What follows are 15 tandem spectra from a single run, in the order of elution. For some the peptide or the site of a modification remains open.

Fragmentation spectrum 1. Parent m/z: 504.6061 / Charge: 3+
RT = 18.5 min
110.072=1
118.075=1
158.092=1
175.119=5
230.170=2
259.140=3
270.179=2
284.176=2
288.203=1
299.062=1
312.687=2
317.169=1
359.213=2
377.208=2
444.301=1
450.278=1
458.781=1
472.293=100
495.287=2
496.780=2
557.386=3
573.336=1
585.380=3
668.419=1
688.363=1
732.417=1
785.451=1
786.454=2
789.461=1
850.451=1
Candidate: [TMT6plex]-LSHGEAN[Deamidated]GVEIR, probability 90%
Stretches of unproven order: L1-H3, G8-E10
Fragment annotation:
110.072: imm(H)
158.092: y1-NH3
175.119: y1
230.170: tag ion
284.176: b3(2+)
288.203: y2
312.687: b4(2+)
377.208: b5(2+)
573.336: y5
688.363: y6

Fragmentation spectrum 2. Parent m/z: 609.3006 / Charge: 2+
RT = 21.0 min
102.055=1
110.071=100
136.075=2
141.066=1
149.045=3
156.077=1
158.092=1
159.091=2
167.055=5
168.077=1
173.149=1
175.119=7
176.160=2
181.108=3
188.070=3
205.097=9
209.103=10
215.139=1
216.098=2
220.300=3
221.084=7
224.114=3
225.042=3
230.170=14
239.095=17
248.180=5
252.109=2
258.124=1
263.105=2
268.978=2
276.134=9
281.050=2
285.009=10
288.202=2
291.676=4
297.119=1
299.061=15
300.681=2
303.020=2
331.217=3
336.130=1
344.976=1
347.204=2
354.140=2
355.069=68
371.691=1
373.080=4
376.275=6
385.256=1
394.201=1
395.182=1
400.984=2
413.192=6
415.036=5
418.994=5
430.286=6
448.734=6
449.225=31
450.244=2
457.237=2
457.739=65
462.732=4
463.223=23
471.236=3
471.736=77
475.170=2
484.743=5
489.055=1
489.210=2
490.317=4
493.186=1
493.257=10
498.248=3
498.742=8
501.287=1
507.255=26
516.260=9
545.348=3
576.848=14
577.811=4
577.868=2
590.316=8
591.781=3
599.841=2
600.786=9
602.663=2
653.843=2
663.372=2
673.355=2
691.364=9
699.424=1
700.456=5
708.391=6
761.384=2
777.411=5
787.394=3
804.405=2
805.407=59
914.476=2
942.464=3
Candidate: [TMT6plex]-TVC[Carbamidomethyl]TNHAW, probability 99%
Stretches of unproven order: none
Fragment annotation:
110.071: imm(H)
159.091: imm(W)
181.108: int(HA-CO)
205.097: y1
209.103: int(HA)
216.098: int(TN)
224.114: int(NH-CO)
230.170: tag ion
252.109: int(NH)
258.124: y2-H2O
276.134: y2
331.217: b1
395.182: y3-H2O
413.192: y3
430.286: b2
462.732: b6-H2O(2+)
463.223: b6-NH3(2+)
471.736: b6(2+)
498.248: b7-H2O(2+)
498.742: b7-NH3(2+)
507.255: b7(2+)
590.316: b3
600.786: parent-NH3(2+)
663.372: a4
673.355: b4-H2O
691.364: b4
777.411: a5
787.394: b5-H2O
805.407: b5
914.476: a6
942.464: b6

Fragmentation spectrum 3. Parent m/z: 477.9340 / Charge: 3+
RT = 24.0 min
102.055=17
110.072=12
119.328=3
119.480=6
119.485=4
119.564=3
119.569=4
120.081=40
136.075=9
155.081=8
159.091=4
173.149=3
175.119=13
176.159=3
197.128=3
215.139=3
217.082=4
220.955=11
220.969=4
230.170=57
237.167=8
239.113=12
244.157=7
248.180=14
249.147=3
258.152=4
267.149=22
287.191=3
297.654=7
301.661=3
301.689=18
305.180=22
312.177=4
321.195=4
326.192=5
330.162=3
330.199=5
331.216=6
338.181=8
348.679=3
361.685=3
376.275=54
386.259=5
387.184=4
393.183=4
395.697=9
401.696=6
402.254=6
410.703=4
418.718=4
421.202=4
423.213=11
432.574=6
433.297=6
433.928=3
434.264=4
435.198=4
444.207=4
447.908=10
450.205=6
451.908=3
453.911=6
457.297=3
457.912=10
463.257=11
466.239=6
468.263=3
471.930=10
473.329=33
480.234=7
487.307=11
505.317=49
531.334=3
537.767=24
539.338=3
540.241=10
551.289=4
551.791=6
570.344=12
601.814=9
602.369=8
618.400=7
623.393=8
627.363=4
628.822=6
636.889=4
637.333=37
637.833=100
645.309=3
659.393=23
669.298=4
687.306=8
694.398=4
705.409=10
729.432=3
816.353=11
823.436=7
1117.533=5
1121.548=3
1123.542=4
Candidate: unidentified

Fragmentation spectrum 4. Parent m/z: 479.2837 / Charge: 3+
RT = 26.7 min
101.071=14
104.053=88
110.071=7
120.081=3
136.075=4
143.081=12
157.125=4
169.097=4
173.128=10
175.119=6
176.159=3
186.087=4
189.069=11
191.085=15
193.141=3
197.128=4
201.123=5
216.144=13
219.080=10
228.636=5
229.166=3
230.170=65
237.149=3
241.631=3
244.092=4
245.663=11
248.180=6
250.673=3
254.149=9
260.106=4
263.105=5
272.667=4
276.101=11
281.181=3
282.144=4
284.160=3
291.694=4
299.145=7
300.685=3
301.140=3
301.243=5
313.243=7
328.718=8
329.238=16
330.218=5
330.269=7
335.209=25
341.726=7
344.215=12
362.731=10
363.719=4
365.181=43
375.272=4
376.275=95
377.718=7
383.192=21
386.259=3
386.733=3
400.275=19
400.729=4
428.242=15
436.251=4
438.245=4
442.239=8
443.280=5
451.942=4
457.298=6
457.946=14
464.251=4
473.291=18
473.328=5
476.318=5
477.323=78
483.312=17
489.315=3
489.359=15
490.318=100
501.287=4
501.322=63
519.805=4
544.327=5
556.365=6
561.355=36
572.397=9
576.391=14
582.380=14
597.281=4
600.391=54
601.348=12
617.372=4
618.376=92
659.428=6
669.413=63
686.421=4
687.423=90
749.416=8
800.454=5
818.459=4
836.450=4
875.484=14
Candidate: [TMT6plex]-VATVSMGANK[TMT6plex], probability 99%
Source protein: Pyruvate:ferredoxin oxidoreductase (nifJ, A0ABX6NC80) | Stretches of unproven order: none
Fragment annotation:
104.053: imm(M)
173.128: int(TV-CO)
186.087: int(AN)
189.069: int(MG)
191.085: int(SM-CO)
201.123: int(TV)
219.080: int(SM)
230.170: tag ion
237.149: y2-NH3(2+)
245.663: y2(2+)
260.106: int(MGA)
272.667: y3-NH3(2+)
276.101: int(SMG)
281.181: y3(2+)
301.243: a1
329.238: b1
376.275: y1
400.275: b2
473.291: y2-NH3
473.328: a3
483.312: b3-H2O
490.318: y2
501.322: b3
544.327: y3-NH3
561.355: y3
572.397: a4
582.380: b4-H2O
600.391: b4
601.348: y4-NH3
618.376: y4
659.428: a5
669.413: b5-H2O
687.423: b5
749.416: y5
800.454: b6-H2O
818.459: b6
836.450: y6
875.484: b7

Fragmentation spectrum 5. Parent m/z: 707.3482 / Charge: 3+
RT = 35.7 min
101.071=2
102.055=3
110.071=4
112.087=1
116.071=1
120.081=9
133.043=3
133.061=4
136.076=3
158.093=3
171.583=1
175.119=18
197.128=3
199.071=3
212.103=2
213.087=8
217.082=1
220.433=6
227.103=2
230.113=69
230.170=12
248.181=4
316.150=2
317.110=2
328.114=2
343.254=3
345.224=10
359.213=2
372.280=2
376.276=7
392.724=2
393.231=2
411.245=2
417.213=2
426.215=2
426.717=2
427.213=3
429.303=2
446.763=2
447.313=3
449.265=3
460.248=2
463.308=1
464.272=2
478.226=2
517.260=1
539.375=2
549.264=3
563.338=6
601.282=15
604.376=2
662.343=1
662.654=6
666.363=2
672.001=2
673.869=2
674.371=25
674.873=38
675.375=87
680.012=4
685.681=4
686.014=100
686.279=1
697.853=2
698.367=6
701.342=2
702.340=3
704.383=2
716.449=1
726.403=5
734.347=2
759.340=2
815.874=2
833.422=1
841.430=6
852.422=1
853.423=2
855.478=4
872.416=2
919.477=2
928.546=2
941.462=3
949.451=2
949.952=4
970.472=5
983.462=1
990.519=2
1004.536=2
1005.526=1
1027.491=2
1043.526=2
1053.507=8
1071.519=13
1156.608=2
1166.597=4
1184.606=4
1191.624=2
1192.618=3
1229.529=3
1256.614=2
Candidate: no peptide assigned

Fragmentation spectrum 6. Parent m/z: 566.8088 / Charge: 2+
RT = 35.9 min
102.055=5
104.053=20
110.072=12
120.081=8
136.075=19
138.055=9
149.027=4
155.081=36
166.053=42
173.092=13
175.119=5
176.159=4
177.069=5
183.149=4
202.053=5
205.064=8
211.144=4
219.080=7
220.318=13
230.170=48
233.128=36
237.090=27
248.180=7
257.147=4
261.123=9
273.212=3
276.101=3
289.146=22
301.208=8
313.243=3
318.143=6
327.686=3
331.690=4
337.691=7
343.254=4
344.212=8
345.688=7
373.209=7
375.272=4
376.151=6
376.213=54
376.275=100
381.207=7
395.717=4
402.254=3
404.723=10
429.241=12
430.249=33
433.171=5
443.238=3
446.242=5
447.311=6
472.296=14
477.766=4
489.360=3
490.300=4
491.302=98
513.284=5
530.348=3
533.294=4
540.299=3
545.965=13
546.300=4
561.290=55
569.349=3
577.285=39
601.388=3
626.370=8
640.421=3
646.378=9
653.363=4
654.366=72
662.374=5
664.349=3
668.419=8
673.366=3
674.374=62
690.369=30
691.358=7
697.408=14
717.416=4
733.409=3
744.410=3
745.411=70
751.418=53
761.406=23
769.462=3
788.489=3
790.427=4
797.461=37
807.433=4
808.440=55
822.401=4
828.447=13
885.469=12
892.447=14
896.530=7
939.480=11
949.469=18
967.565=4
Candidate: [TMT6plex]-LEPVEVAM[Oxidation], probability 85%
Source protein: HlyC/CorC family transporter (DQK91_20820, A0A6P1ZA33) | Stretches of unproven order: none
Fragment annotation:
102.055: imm(E)
104.053: imm(M)
166.053: y1
173.092: y2-CH4SO
219.080: y2-H2O
230.170: tag ion
237.090: y2
343.254: b1
472.296: b2
569.349: b3
640.421: a4
668.419: b4
769.462: a5
797.461: b5
896.530: b6
967.565: b7

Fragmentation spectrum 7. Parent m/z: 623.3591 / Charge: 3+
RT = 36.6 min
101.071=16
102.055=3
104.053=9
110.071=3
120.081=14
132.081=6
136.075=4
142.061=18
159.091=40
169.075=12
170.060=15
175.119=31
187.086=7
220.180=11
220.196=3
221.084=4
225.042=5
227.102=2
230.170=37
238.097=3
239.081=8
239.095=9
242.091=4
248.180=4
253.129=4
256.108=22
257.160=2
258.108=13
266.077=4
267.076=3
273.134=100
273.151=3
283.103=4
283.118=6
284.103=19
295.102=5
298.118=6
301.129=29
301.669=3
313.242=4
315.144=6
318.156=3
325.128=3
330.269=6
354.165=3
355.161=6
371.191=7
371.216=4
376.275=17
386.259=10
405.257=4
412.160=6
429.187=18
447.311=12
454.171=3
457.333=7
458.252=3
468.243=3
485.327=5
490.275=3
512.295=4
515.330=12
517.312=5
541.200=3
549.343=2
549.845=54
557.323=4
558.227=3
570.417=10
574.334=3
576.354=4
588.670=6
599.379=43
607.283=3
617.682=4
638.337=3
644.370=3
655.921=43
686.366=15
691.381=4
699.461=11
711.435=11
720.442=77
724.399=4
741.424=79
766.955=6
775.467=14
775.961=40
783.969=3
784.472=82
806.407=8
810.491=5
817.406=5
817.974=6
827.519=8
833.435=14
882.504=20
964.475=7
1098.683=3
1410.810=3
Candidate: NWQELVK[TMT6plex]PEQIVR, probability 99%
Source protein: DNA-directed RNA polymerase subunit alpha (rpoA, A0A6P1ZEJ3) | Stretches of unproven order: N1-W2, Q10-V12
Fragment annotation:
101.071: imm(Q)
102.055: imm(E)
159.091: imm(W)
175.119: y1
227.102: int(PE)
230.170: tag ion
257.160: y2-NH3
258.108: int(QE)
273.134: a2
283.118: b2-H2O
284.103: b2-NH3
301.129: b2
315.144: int(WQ)
355.161: int(PEQ)
371.191: int(QEL)
371.216: y6(2+)
412.160: b3-NH3
429.187: b3
457.333: int(VK[TMT6plex])
468.243: int(PEQI)
515.330: y4
541.200: b4-NH3
549.845: y7(2+)
558.227: b4
570.417: int(LVK[TMT6plex])
599.379: y8(2+)
617.682: parent-NH3(3+)
644.370: y5
655.921: y9(2+)
699.461: int(ELVK[TMT6plex])
711.435: y10-H2O(2+)
720.442: y10(2+)
724.399: y6-NH3
741.424: y6
775.467: y11-H2O(2+)
775.961: y11-NH3(2+)
784.472: y11(2+)
1098.683: y7

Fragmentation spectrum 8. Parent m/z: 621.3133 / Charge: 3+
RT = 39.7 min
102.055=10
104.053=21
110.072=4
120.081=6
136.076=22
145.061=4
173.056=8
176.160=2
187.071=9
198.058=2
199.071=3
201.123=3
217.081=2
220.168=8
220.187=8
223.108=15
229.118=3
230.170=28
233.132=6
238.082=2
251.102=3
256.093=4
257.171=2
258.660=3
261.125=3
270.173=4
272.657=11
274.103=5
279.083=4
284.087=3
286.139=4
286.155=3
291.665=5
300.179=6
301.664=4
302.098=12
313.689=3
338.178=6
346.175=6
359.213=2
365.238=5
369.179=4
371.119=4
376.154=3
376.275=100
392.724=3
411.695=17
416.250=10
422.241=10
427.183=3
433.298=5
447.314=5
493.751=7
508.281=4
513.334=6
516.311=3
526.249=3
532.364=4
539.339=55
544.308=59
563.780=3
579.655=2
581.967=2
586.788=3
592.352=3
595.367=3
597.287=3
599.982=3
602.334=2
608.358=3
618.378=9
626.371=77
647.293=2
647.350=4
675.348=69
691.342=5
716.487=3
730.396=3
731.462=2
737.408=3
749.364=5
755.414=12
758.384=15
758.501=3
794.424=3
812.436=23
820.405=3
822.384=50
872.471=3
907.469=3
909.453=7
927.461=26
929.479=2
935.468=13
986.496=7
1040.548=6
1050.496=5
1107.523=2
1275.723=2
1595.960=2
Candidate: [TMT6plex]-WQMM[Oxidation]IN[Deamidated]GESYK[TMT6plex], probability 75%; [TMT6plex]-WQM[Oxidation]MIN[Deamidated]GESYK[TMT6plex], probability 25%
These differ only in where the modification sits.
Source protein: Adenylyl-sulfate reductase subunit alpha (DQK91_00230, A0A6P1ZPA3)
Fragment annotation for the leading candidate:
102.055: imm(E)
104.053: imm(M)
136.076: imm(Y)
145.061: int(N[Deamidated]G-CO)
173.056: int(N[Deamidated]G)
187.071: int(GE)
199.071: int(ES-H2O)
201.123: int(IN[Deamidated]-CO)
217.081: int(ES)
223.108: int(SY-CO)
229.118: int(IN[Deamidated])
230.170: tag ion
233.132: int(M[Oxidation]I-CO)
251.102: int(SY)
256.093: int(GES-H2O)
261.125: int(M[Oxidation]I)
270.173: y2(2+)
274.103: int(GES)
279.083: int(MM[Oxidation])
284.087: int(N[Deamidated]GE-H2O)
286.139: int(IN[Deamidated]G)
302.098: int(N[Deamidated]GE)
313.689: y3(2+)
376.154: int(M[Oxidation]IN[Deamidated])
376.275: y1
416.250: b1
516.311: a2
539.339: y2
544.308: b2
599.982: parent-CH4SO(3+)
608.358: y3-H2O
626.371: y3
647.350: a3
675.348: b3
737.408: y4-H2O
755.414: y4
758.384: b4-CH4SO
794.424: y5-H2O
812.436: y5
822.384: b4
907.469: a5
909.453: y6-H2O
927.461: y6
935.468: b5
986.496: b6-CH4SO
1040.548: y7
1050.496: b6
1107.523: b7

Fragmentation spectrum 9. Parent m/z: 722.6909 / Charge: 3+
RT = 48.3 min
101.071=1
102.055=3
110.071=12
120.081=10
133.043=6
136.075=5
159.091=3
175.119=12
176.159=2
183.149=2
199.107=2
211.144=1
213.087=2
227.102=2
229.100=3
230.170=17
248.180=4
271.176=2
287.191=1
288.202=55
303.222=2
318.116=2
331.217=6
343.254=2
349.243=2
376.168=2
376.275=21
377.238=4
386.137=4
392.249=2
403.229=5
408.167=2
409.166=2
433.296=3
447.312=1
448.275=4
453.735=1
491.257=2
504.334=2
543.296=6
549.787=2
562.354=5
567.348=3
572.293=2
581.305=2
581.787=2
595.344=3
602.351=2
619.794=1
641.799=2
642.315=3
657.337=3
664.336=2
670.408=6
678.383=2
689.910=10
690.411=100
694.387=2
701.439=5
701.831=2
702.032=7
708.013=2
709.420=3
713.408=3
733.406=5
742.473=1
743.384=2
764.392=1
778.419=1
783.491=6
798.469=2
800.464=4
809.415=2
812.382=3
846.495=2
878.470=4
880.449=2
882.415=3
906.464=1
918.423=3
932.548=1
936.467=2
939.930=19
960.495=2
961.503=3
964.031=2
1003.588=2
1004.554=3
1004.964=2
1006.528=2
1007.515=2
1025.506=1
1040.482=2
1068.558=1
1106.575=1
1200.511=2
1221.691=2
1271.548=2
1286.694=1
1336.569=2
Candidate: [TMT6plex]-TPDNPEGTPIEVFDDLR, carrying a sodium ion in place of a proton (+21.982 Da) at an undetermined site, probability 90%
Fragment annotation:
102.055: imm(E)
120.081: imm(F)
175.119: y1
230.170: tag ion
271.176: y2-NH3
288.202: y2
303.222: a1
331.217: b1
403.229: y3
543.296: b3
642.315: y11(2+)
657.337: b4
764.392: y6
812.382: y14(2+)
918.423: y16(2+)

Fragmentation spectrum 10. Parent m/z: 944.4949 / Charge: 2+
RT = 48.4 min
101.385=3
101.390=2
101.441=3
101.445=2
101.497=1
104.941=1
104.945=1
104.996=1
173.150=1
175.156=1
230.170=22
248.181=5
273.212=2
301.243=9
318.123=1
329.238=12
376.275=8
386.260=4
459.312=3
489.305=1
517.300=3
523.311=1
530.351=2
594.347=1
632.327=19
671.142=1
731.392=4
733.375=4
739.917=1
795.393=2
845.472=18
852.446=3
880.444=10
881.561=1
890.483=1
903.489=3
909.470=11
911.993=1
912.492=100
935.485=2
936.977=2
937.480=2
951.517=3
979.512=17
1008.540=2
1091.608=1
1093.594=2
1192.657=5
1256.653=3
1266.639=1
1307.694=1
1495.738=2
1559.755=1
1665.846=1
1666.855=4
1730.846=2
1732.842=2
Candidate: [TMT6plex]-VGMDTFVPW[Dioxidation]AM[Oxidation]K[TMT6plex], probability 90%
Source protein: Amino acid ABC transporter substrate-binding protein (DQK91_17565, A0A6P1ZCS0) | Stretches of unproven order: P8-W9
Fragment annotation:
230.170: tag ion
301.243: a1
329.238: b1
376.275: y1
386.260: b2
459.312: y2-CH4SO
489.305: a3
517.300: b3
523.311: y2
530.351: y3-CH4SO
594.347: y3
632.327: b4
733.375: b5
795.393: y4-NH3
845.472: y5-CH4SO
852.446: a6
880.444: b6
909.470: y5
912.492: parent-CH4SO(2+)
935.485: parent-H2O(2+)
951.517: a7
979.512: b7
1008.540: y6
1091.608: y7-CH4SO
1192.657: y8-CH4SO
1256.653: y8
1495.738: y11-CH4SO
1559.755: y11

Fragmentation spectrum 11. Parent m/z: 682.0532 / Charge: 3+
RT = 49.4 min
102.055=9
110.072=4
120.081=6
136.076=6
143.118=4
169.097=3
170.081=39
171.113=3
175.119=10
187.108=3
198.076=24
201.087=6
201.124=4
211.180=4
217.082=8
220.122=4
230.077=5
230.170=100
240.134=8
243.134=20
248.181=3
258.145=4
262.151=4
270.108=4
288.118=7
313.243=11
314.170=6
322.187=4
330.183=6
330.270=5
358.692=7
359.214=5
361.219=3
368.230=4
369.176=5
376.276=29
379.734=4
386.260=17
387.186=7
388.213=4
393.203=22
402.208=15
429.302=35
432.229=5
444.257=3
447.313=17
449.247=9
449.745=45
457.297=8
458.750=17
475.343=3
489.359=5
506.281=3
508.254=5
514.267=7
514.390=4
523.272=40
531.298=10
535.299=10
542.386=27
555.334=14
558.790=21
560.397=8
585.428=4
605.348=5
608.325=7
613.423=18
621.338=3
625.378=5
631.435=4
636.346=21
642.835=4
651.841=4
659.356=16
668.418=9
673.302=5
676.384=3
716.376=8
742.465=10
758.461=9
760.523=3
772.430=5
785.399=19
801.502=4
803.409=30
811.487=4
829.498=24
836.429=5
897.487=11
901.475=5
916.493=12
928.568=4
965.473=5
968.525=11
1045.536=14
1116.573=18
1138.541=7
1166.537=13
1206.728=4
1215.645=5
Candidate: [TMT6plex]-SDVQGSLEAVSE[Dehydrated]ALAK[TMT6plex], probability 45%; [TMT6plex]-SDVQGSLEAVS[Dehydrated]EALAK[TMT6plex], probability 15%
These differ only in where the modification sits.
Fragment annotation for the leading candidate:
102.055: imm(E)
230.170: tag ion
240.134: int(GSL-H2O)
258.145: int(GSL)
270.108: int(SE[Dehydrated]A)
314.170: int(LEA)
369.176: int(AVSE[Dehydrated])
376.276: y1
387.186: int(GSLE)
429.302: y2-H2O
432.229: b2
447.313: y2
531.298: b3
542.386: y3-H2O
560.397: y3
613.423: y4-H2O
631.435: y4
659.356: b4
716.376: b5
742.465: y5
785.399: b6-H2O
803.409: b6
811.487: y6-H2O
829.498: y6
916.493: b7
928.568: y7
1045.536: b8
1116.573: b9
1215.645: b10

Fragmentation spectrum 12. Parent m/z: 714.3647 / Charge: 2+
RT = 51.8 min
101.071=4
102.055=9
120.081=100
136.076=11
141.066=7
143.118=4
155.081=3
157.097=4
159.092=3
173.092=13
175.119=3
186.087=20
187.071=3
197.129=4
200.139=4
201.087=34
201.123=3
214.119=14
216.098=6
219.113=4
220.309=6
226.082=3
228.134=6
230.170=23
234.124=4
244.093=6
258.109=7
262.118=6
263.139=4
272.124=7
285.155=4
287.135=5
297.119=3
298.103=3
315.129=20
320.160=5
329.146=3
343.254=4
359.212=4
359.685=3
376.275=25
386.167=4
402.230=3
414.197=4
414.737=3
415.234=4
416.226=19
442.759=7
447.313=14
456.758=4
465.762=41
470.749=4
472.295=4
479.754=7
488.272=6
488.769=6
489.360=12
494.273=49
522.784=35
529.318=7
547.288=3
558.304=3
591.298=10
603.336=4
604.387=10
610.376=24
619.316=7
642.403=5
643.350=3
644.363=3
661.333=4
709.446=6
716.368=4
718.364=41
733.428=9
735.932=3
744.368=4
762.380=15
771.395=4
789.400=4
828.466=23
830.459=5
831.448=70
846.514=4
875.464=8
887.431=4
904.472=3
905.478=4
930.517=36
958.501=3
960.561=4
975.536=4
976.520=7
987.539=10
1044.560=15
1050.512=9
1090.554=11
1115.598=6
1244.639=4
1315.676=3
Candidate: [TMT6plex]-WMGGTLTNFAT, probability 70%
Fragment annotation:
102.055: y1-H2O
120.081: imm(F)
159.092: imm(W)
173.092: y2-H2O
230.170: tag ion
320.160: y3-H2O
547.288: b2
661.333: b4
744.368: b5-H2O
762.380: b5
875.464: b6
958.501: b7-H2O
976.520: b7
1090.554: b8

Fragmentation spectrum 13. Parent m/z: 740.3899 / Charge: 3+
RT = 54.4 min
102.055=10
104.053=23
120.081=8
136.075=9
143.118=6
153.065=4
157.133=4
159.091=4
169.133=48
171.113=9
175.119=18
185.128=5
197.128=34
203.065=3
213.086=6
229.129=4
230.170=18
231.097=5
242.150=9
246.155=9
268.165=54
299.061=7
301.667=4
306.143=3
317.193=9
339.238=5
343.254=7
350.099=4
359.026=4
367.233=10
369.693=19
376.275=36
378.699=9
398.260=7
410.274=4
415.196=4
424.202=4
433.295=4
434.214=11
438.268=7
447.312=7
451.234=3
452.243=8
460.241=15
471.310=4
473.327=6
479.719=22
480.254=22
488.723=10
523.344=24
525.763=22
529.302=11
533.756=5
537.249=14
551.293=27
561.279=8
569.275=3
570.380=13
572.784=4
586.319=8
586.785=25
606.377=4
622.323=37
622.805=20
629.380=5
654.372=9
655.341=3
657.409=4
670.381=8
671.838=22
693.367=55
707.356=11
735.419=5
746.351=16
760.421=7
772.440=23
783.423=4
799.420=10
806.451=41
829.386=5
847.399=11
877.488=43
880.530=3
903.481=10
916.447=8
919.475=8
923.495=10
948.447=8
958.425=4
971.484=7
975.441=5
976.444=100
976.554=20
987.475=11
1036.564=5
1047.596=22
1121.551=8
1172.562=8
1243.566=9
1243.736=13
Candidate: [TMT6plex]-PAMGC[Carbamidomethyl]TEPVAVALAAAYAAR, probability 99%
Stretches of unproven order: P1-A2, P8-V9
Fragment annotation:
102.055: imm(E)
104.053: imm(M)
136.075: imm(Y)
175.119: y1
229.129: y2-NH3
230.170: tag ion
242.150: int(AVA)
246.155: y2
268.165: int(PVA)
306.143: int(AAY)
317.193: y3
367.233: int(PVAV)
398.260: b2
438.268: int(PVAVA)
480.254: y4
529.302: b3
551.293: y5
586.319: b4
622.323: y6
693.367: y7
746.351: b5
806.451: y8
829.386: b6-H2O
847.399: b6
877.488: y9
948.447: a7
958.425: b7-H2O
976.444: b7
976.554: y10
1047.596: y11
1172.562: b9

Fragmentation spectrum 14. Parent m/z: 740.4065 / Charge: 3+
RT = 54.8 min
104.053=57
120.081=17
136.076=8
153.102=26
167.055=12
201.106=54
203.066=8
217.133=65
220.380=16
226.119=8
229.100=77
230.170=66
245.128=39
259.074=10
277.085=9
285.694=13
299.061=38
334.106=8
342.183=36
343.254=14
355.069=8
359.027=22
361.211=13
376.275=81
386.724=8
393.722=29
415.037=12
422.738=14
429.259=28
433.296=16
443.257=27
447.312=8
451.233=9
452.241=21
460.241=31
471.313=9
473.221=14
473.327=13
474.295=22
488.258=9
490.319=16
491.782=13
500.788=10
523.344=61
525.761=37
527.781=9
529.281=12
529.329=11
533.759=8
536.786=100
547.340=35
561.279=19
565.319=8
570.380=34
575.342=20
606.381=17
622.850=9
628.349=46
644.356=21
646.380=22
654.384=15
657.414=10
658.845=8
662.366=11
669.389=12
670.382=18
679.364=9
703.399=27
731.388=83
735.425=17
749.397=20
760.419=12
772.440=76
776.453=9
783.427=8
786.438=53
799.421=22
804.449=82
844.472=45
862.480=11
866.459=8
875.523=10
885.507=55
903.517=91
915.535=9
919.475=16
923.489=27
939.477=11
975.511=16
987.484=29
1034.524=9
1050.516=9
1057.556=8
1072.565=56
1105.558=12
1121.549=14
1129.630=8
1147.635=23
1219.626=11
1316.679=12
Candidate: unidentified

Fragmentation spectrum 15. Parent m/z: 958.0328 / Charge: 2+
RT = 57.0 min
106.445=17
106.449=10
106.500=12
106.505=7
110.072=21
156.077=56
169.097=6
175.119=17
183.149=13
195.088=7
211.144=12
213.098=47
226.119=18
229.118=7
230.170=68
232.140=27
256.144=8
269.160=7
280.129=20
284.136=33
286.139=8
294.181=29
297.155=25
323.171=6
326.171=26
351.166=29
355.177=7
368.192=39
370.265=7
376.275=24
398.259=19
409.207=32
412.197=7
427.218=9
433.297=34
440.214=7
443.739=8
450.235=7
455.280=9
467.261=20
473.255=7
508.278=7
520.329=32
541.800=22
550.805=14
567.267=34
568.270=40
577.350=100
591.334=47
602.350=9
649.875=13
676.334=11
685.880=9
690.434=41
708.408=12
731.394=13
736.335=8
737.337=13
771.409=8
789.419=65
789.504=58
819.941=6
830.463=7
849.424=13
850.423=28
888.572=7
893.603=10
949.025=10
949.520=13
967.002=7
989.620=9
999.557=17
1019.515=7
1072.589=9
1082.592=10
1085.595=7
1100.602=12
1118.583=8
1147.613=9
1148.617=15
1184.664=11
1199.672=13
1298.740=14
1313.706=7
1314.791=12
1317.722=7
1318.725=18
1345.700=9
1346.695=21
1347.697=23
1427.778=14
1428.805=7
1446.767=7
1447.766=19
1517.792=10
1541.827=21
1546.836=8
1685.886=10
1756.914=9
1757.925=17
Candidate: [TMT6plex]-PAGFEVELLNAALEGR, probability 85%
Source protein: Cytidine deaminase (DQK91_14575, A0A6P1ZG99) | Stretches of unproven order: P1-A2, E7-L8, L9-E14
Fragment annotation:
175.119: y1
230.170: tag ion
232.140: y2
370.265: a2
398.259: b2
455.280: b3
602.350: b4
731.394: b5
830.463: b6
949.025: parent-H2O(2+)
949.520: parent-NH3(2+)
1072.589: b8
1085.595: y10
1184.664: y11
1313.706: y12
1517.792: y14

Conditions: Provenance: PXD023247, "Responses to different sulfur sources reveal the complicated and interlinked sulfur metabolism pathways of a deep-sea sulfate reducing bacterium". The specimen is from Oceanidesulfovibrio marinus. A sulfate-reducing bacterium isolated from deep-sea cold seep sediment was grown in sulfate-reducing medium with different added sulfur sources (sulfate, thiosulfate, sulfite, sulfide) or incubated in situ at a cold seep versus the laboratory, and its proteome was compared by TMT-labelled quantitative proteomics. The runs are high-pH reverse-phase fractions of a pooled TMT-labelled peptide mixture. Sample conditions: run type: fraction series; strain: CS1; material: cells. The proteins underwent trypsin digestion. Recorded with HCD fragmentation (instrument: Q Exactive Plus).